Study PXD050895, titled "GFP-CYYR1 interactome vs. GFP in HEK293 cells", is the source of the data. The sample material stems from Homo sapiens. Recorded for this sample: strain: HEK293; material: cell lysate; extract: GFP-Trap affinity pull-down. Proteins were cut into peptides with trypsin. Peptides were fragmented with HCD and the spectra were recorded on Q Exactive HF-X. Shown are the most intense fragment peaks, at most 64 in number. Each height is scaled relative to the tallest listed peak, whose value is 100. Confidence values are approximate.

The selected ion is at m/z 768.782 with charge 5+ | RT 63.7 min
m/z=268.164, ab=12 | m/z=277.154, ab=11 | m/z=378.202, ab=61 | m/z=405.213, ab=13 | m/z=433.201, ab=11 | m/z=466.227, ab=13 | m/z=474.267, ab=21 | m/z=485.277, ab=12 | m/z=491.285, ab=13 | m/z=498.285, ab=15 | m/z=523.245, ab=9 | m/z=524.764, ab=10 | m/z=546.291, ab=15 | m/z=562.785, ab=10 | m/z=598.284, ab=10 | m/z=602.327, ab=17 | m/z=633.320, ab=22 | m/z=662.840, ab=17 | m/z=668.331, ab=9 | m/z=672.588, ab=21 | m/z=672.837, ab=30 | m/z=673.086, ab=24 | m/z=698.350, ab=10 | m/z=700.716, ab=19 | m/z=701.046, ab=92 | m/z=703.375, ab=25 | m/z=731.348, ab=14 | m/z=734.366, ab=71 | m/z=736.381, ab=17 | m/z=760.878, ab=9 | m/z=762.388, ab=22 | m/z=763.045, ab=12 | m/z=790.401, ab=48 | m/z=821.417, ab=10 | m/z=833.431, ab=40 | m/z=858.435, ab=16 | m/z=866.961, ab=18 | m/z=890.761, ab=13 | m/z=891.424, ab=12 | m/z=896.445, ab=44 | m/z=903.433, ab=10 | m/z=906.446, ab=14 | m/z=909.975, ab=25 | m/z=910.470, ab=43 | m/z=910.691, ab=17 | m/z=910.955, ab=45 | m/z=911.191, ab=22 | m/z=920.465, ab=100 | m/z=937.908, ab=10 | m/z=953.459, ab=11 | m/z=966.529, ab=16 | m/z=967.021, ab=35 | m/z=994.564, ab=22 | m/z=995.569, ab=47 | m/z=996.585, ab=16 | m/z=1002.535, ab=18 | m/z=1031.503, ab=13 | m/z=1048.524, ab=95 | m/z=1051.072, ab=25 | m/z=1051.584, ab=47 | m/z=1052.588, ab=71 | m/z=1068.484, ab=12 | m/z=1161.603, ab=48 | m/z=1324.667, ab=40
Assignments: 474.267 y5+, 602.327 y6+ +Q, 703.375 y7+ +T, 790.401 y8+ +S, 953.459 y9+ +Y, 1068.484 y10+ +D, 1324.667 b12+, 662.840 b12++
Proposed peptide: SLPAVQSDERLQPLLNHLSHSYTGQDYSTQGNVGK
Match probability: 60%
Lower-ranked matches: something unlisted - 40%